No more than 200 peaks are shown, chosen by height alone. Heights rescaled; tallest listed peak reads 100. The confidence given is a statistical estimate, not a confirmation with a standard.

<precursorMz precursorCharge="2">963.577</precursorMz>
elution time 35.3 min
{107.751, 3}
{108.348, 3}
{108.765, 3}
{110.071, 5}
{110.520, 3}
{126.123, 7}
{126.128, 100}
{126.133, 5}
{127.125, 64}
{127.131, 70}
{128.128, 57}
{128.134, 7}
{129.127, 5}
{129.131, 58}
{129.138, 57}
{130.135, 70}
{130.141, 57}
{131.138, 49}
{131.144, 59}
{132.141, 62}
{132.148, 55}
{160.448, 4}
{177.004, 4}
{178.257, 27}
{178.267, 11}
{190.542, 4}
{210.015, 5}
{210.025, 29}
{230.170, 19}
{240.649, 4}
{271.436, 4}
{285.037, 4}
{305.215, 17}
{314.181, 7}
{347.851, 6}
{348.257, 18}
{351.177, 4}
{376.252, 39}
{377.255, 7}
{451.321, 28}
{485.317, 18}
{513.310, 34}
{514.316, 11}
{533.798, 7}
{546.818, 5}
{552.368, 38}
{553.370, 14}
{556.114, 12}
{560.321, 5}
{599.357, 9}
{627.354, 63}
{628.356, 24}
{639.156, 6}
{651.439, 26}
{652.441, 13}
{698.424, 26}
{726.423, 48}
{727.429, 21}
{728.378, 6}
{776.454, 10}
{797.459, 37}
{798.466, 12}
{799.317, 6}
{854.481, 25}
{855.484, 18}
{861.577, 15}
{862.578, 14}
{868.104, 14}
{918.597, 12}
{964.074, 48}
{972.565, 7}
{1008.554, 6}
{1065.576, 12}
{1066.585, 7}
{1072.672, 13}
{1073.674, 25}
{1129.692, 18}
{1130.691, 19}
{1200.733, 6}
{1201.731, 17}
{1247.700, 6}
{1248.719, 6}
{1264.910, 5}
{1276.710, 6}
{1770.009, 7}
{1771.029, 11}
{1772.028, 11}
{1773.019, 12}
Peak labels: 451.321 = y1 | 552.368 = y2 | 651.439 = y3 | 861.577 = y5 | 918.597 = y6 | 1072.672 = y8 | 1129.692 = y9 | 1200.733 = y10 | 376.252 = b1 | 513.310 = b2 | 627.354 = b3 | 726.423 = b4 | 797.459 = b5 | 854.481 = b6 | 1008.554 = b8 | 1065.576 = b9 | 698.424 = y12-18^2+ | 348.257 = a1 | 485.317 = a2 | 599.357 = a3 | 351.177 = int. HNV | 110.071 = immonium H | 305.215 = tag ion | 126.123 = reporter ion | 126.128 = reporter ion | 126.133 = reporter ion | 127.125 = reporter ion | 127.131 = reporter ion | 128.128 = reporter ion | 128.134 = reporter ion | 129.127 = reporter ion | 129.131 = reporter ion | 129.138 = reporter ion | 130.135 = reporter ion | 130.141 = reporter ion | 131.138 = reporter ion | 131.144 = reporter ion | 132.141 = reporter ion | 132.148 = reporter ion | 377.255 = b1 isotope | 514.316 = b2 isotope | 553.370 = y2 isotope | 628.356 = b3 isotope | 652.441 = y3 isotope | 727.429 = b4 isotope | 798.466 = b5 isotope | 855.484 = b6 isotope | 862.578 = y5 isotope | 1066.585 = b9 isotope | 1130.691 = y9 isotope
Ranking:
1) (+304.21)-AHNVAGPGGPIVTK(+304.21), probability 99%
PTMs: a TMTpro tag on the N-terminus and a TMTpro tag on K14
Formula: C74[13C]14H146N20[15N]4O23
Theoretical neutral mass: 1925.1344 Da
Cleavages seen: 11 of 13
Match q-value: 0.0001
Neutral mass: 1925.139 Da

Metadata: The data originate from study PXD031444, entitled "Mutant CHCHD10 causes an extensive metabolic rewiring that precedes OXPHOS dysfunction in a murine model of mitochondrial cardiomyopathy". Sample from Mus musculus. The sample: material: heart. Protease: trypsin. How were the spectra acquired? On Orbitrap Fusion Lumos, using HCD.